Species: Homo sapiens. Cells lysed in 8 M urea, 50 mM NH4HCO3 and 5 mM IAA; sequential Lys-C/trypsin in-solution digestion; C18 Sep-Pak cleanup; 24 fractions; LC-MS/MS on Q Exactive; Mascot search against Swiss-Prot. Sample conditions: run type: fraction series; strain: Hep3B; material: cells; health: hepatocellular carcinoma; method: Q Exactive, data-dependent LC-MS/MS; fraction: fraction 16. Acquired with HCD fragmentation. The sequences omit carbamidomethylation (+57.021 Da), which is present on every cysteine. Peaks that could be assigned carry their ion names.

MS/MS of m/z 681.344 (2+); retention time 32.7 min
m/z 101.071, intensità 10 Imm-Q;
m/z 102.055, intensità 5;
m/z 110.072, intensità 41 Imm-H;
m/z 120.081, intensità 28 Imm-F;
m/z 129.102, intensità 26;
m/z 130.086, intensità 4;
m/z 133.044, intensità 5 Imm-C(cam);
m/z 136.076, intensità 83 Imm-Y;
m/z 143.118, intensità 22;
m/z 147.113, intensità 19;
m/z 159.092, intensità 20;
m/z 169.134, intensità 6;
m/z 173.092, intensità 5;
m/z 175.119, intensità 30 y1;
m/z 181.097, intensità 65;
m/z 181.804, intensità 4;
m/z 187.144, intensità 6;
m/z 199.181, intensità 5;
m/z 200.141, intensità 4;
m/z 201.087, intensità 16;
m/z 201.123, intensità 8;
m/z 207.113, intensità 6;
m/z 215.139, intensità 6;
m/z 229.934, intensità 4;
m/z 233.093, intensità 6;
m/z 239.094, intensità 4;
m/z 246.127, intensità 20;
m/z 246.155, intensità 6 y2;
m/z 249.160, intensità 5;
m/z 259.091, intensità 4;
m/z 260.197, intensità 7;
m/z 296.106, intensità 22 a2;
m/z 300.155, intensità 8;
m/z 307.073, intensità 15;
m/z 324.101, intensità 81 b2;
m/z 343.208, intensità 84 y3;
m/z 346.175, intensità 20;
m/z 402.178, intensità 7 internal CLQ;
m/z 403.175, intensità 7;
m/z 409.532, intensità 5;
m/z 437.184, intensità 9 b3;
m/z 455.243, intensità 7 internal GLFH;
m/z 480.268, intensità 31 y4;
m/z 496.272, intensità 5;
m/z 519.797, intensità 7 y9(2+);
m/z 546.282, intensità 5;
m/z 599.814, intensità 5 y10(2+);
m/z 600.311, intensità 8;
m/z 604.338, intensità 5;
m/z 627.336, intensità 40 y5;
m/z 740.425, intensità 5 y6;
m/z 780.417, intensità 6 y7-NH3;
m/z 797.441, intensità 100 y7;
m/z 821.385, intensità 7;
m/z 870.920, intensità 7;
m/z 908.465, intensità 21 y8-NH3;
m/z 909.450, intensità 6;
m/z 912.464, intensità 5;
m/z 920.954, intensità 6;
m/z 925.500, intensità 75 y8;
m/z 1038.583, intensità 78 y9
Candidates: {"YCLQGLFHPAR": "very strong, 99%"}
Molecular formula: C62H92N18O15S; Backbone bonds with an ion: 10 of 10; Source protein: Splicing factor 3B subunit 1 (SF3B1, O75533); Position in protein: 1249-1259; Protein's organism: Homo sapiens; Observed mass: 1360.673 Da